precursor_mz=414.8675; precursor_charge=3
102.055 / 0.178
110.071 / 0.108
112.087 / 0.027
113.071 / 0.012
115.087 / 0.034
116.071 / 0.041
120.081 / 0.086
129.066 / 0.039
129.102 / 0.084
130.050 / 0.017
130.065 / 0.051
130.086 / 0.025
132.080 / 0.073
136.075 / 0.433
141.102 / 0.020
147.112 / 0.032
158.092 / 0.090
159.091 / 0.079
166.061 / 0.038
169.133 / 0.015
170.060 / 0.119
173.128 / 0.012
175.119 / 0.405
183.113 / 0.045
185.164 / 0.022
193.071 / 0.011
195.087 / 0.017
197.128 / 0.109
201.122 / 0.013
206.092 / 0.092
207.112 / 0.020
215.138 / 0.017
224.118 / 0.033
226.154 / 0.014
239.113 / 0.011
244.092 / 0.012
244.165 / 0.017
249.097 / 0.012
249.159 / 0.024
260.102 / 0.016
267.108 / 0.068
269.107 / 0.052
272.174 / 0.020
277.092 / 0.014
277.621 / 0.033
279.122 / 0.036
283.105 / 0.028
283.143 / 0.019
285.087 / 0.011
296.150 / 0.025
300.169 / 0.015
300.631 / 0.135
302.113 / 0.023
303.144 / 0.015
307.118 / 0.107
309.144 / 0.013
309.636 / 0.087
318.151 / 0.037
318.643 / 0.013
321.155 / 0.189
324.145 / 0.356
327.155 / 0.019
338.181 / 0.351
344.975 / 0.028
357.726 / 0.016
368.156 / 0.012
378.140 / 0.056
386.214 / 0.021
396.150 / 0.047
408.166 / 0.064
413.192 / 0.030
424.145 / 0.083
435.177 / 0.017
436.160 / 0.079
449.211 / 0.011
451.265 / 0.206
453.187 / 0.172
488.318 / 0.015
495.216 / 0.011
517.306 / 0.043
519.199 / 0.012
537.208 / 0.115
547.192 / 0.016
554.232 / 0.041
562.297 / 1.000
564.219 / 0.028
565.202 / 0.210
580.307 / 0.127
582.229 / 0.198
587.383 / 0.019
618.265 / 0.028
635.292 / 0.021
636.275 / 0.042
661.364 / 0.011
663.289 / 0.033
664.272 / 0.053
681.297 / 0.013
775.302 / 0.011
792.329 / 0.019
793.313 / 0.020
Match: WHEEVE[-18.0106]IYR (90%)
Mods: dehydration on E6; Molecular formula: C58H79N15O16; Monoisotopic mass: 1241.5829 Da; Intensity explained: 59%; Cleavages seen: 7 of 8; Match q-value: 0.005; Measured neutral mass: 1241.581 Da; Residues the ladder does not order: W1-H2
Fragment annotation: imm E 102.055, imm H 110.071, imm R-NH3 112.087, imm Y 136.075, y1-NH3 158.092, imm W 159.091, y1 175.119, internal-HE-CO 239.113, internal-HE-H2O 249.097, internal-HE 267.108, a2 296.150, y2-NH3 321.155, b2 324.145, y2 338.181, internal-HEE-H2O 378.140, internal-HEE 396.150, b3-H2O 435.177, y3 451.265, b3 453.187, internal-HEEV 495.216, a4 554.232, y4 562.297, b4-H2O 564.219, b4 582.229, y5 661.364, b5-H2O 663.289, b5 681.297, b6 792.329

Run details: Organisms in this study: Homo sapiens and Mycobacterium tuberculosis H37Rv. Recorded for this sample: material: exhaled breath condensate; extract: total protein, trypsin digest. Protein cleavage by trypsin. The experiment used Q Exactive HF-X as its mass spectrometer.